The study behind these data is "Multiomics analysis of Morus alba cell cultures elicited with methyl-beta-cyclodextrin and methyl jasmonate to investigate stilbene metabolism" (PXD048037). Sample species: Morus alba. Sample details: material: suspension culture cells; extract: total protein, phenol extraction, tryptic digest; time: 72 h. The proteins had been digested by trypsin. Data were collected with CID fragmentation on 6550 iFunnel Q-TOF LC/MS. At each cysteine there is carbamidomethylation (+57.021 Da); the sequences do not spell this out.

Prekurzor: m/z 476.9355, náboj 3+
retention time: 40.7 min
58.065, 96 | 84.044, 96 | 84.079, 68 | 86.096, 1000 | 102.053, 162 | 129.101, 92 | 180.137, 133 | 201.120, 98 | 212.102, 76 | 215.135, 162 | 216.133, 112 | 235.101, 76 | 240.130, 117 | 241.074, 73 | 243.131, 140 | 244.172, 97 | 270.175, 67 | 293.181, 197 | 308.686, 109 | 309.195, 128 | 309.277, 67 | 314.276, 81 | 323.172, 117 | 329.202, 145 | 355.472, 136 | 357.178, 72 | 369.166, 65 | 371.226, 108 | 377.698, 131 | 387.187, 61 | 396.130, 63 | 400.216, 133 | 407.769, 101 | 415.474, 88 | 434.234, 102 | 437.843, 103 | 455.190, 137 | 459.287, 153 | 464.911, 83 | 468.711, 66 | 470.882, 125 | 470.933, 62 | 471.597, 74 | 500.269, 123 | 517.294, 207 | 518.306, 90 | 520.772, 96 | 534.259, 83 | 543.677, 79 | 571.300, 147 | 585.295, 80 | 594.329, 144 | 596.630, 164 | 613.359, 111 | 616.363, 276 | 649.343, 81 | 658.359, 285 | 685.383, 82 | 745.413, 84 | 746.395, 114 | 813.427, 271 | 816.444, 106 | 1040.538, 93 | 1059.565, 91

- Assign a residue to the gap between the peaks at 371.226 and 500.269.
  The gap equals 129.043 and corresponds to glutamate (E), which has a residue mass of 129.043.

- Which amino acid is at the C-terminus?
  Lysine (K)

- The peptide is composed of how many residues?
  12 residues long.

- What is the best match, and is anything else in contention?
  IEKEIAEVQELK
Certainty: confident, 99%

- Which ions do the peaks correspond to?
  y4+ 517.294, y5+ 616.363, y5++ 308.686, y6+ 745.413, y7+ 816.444, y11++ 658.359, b2+ 243.131, b3+ 371.226, b4+ 500.269, b5+ 613.359, b7+ 813.427, b9+ 1040.538, b9++ 520.772, b10++ 585.295, y1-H2O+ 129.101, y7-NH3++ 400.216, y11-H2O++ 649.343, a2+ 215.135, parent-H2O+++ 470.933, int EKE 387.187, imm. E-H2O 84.044, imm. L/I 86.096, imm. E 102.053

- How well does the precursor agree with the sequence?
  Theory gives m/z 476.9363; the error is then -1.7 ppm.

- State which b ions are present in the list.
  b2, b3, b4, b5, b7, b9 and b10.